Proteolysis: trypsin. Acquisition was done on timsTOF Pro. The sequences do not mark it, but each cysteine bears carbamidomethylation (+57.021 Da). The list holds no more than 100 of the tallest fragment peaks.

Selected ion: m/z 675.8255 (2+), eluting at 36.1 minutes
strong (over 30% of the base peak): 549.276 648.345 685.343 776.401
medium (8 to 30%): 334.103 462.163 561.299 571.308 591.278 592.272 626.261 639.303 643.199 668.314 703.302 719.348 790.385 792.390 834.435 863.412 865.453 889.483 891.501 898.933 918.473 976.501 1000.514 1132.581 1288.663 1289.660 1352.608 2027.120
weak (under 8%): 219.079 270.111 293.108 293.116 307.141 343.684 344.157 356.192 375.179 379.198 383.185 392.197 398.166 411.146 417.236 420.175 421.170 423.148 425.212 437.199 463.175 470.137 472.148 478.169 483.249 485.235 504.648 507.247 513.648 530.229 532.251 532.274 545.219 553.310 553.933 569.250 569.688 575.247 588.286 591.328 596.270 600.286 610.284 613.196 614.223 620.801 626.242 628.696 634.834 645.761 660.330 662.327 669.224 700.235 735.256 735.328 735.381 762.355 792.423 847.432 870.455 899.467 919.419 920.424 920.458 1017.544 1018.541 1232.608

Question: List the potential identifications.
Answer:
1. M(ox)ADQLQVPYNR (99%)

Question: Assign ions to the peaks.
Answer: 549.276 [y4], 776.401 [y6], 648.345 [y5], 889.483 [y7], 703.302 [b6], 639.303 [b6-CH4SO], 334.103 [b3], 1000.514 [y8-NH3], 462.163 [b4], 1018.541 [y8 iso1], 1017.544 [y8], 532.251 [y4-NH3], 575.247 [b5], 219.079 [b2], 485.235 [internal DQLQ], 398.166 [b4-CH4SO]
Another precursor seems to contribute: KTQNVYELQEAGAQGVCK [z=3] - 307.141 [y2], 662.327 [y6], 719.348 [y7], 790.385 [y8], 976.501 [b8]